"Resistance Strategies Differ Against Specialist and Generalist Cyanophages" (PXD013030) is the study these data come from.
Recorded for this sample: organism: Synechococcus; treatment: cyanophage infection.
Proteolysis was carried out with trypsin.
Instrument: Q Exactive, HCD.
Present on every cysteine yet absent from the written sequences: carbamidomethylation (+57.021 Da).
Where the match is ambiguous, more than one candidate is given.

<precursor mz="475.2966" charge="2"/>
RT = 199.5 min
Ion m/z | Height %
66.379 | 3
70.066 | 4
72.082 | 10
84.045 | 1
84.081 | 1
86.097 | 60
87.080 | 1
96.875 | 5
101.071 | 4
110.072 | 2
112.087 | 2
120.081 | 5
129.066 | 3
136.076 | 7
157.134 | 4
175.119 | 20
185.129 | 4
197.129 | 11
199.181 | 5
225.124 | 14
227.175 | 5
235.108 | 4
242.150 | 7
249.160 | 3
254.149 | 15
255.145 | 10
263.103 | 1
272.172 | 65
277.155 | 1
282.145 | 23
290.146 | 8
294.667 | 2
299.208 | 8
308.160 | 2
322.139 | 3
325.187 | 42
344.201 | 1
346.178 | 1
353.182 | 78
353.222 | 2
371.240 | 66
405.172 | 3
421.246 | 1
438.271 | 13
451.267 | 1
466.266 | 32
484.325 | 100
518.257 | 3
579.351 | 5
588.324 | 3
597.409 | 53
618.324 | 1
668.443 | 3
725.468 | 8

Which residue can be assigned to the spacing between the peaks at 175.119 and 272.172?
The spacing comes out at 97.053. That corresponds to proline (P), residue mass 97.053.

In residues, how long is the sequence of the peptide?
9 residues.

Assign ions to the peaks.
484.325 = y4+, 353.182 = b4+, 371.240 = y3+, 272.172 = y2+, 86.097 = immonium L/I, 597.409 = y5+, 325.187 = a4+, 466.266 = b5+, 282.145 = b3+, 175.119 = y1+, 254.149 = a3+, 225.124 = b2+, 438.271 = a5+, 197.129 = a2+, 255.145 = y2-NH3+, 72.082 = immonium V, 725.468 = y7+, 299.208 = y5++, 242.150 = int. LGA, 579.351 = b6+, 199.181 = int. LL-CO, 227.175 = int. LL, 70.066 = immonium P, 101.071 = immonium Q, 185.129 = int. AL, 157.134 = int. AL-CO, 668.443 = y6+, 129.066 = int. GA, 112.087 = immonium R-NH3, 84.045 = a1+

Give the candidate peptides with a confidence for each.
[-17.0265]-QLGALLVPR, 0.99

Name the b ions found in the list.
b2, b3, b4, b5 and b6.

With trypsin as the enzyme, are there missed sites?
There are none.